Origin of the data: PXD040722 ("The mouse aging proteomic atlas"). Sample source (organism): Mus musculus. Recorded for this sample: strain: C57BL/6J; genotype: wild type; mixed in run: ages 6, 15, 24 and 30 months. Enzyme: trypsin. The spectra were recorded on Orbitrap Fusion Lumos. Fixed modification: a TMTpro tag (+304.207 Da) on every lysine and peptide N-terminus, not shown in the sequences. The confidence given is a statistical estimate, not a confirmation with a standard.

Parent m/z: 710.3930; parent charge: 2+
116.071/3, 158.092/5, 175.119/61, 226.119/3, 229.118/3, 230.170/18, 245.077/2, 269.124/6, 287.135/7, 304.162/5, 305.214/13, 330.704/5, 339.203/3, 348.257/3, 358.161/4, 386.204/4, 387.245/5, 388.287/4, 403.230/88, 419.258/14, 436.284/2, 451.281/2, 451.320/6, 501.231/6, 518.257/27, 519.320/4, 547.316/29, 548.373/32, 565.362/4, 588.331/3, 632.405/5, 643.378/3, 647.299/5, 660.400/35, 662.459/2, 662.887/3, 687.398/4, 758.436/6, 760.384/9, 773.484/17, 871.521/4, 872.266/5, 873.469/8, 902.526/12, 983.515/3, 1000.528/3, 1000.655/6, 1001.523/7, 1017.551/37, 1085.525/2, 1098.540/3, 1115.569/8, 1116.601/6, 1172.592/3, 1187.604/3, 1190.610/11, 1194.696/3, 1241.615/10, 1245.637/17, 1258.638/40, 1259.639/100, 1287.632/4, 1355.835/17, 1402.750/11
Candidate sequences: {"NQLIEDVER": "confident, 99%"}
Modified residues: only the fixed ones | Matched intensity: 53% | From protein: Angiotensin-converting enzyme 2 (Ace2, Q8R0I0) | Residues: 220-228 | Taxon: Mus musculus
Identified fragments: 175.119 is y1 | 304.162 is y2 | 403.230 is y3 | 518.257 is y4 | 647.299 is y5 | 760.384 is y6 | 873.469 is y7 | 1001.523 is y8 | 419.258 is b1 | 547.316 is b2 | 660.400 is b3 | 773.484 is b4 | 902.526 is b5 | 1017.551 is b6 | 158.092 is y1-NH3 | 287.135 is y2-NH3 | 386.204 is y3-NH3 | 501.231 is y4-NH3 | 983.515 is y8-H2O | 643.378 is b3-NH3 | 1000.528 is b6-NH3 | 519.320 is a2 | 632.405 is a3 | 229.118 is VE internal | 245.077 is ED internal | 358.161 is IED internal | 305.214 is intact tag